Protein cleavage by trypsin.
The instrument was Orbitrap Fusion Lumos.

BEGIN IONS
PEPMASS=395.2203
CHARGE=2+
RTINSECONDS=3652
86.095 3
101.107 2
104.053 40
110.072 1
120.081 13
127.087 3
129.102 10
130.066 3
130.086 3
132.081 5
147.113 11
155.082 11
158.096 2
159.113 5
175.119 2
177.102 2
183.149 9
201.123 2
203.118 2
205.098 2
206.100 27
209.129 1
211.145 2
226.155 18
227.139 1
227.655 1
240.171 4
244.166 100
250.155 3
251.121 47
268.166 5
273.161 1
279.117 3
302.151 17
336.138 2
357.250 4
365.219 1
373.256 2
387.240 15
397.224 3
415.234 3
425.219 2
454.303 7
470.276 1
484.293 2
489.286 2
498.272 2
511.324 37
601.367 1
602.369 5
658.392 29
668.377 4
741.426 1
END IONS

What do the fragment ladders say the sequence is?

A neutral mass of 788.426 Da follows from the precursor at m/z 395.2203 with charge 2+.

y series, C-terminal residue first, counted from water plus a proton (19.018):
y1 147.113: +128.095 = K
y2 244.166: +97.053 = P
y3 357.250: +113.084 = L/I
y4 454.303: +97.053 = P
y5 511.324: +57.021 = G
y6 658.392: +147.068 = F
From: last y ion; to: whole peptide (MH+); difference: 131.04 = M

For the b series, read from the N-terminus and start from a proton (1.007):
b2 279.117: +278.110 = maybe D + Y, or F + M; order not shown
b3 336.138: +57.021 = G

We match the spectrum to MFGPLPK, calculated mass 788.425 Da. Telling L from I takes more than these masses.

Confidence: 99%
Ions assigned: imm. L/I (86.095), imm. K (101.107), imm. M (104.053), imm. F (120.081), int(GP-CO) (127.087), y(1)-H2O (129.102), y(1)-NH3 (130.086), y(1) (147.113), int(GP) (155.082), int(FG-CO) (177.102), int(PL-CO) (183.149), int(FG) (205.098), int(PL) (211.145), y(2)-H2O (226.155), y(2)-NH3 (227.139), y(4)++ (227.655), y(2) (244.166), a(2) (251.121), int(GPL) (268.166), b(2) (279.117), int(FGP) (302.151), b(3) (336.138), y(3) (357.250), int(GPLP) (365.219), int(FGPL) (415.234), y(4) (454.303), y(5) (511.324), y(6) (658.392)